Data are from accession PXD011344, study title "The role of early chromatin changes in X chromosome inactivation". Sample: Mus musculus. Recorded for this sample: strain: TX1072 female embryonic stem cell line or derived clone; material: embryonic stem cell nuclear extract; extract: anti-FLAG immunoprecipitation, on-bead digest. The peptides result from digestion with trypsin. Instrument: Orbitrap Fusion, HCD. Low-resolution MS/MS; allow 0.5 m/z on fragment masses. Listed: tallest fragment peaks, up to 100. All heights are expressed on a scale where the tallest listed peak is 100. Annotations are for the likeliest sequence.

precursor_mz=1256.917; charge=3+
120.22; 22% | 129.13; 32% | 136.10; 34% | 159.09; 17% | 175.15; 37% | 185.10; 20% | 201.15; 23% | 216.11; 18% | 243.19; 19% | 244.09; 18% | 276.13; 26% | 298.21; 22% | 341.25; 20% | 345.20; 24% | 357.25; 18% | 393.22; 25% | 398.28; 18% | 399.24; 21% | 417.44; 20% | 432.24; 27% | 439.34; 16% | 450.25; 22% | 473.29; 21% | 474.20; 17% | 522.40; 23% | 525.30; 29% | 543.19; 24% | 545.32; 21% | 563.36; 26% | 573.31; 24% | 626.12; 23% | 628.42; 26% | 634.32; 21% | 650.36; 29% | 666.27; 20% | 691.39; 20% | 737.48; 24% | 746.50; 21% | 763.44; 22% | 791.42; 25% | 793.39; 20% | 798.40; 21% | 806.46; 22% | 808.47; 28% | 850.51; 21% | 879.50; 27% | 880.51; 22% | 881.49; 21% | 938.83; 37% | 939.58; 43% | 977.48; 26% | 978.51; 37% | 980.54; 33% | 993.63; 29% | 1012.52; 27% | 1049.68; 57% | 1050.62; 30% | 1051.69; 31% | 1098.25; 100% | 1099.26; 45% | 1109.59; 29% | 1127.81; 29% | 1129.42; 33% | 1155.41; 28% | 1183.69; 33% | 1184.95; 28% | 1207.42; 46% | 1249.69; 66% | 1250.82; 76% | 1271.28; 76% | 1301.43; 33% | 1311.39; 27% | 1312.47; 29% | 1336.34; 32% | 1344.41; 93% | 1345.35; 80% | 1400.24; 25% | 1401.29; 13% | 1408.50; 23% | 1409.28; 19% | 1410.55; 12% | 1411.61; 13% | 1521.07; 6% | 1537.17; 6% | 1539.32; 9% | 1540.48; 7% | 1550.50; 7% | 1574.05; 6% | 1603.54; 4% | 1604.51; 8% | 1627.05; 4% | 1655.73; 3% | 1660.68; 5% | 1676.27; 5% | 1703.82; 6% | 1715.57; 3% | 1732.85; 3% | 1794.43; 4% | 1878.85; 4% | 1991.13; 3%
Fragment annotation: nothing assigned
Candidates, best first: not identified